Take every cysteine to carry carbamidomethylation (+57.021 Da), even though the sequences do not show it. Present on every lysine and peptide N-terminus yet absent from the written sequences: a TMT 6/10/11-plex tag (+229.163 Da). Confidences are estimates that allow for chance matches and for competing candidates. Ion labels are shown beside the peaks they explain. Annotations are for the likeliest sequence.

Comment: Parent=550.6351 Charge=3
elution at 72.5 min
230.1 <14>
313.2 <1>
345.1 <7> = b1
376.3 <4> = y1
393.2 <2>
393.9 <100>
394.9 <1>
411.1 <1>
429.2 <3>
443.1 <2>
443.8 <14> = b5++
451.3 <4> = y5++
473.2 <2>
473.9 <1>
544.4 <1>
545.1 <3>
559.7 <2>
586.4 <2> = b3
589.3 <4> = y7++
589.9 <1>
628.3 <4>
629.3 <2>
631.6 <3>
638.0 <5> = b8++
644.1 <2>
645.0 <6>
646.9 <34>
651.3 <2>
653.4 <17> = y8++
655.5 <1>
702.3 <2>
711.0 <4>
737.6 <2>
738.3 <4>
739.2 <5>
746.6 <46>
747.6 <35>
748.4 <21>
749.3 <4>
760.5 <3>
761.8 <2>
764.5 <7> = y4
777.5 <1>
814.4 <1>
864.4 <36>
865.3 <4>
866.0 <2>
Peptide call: DQIYDIFQK and a sodium ion in place of a proton (+21.982 Da), position not fixed by the fragments
How sure: 90%
Close rivals: none
Observed mass: 1648.883 Da

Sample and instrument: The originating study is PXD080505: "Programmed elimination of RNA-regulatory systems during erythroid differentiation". Species listed for the study: Homo sapiens and Mus musculus. The sample: material: sorted blood reticulocytes; method: TMT multiplexed, SPS-MS3 with FAIMS; fraction: BPRP fraction 10. The proteins had been digested by trypsin. Fragmentation technique: CID. Fragment tolerance: 0.5 m/z.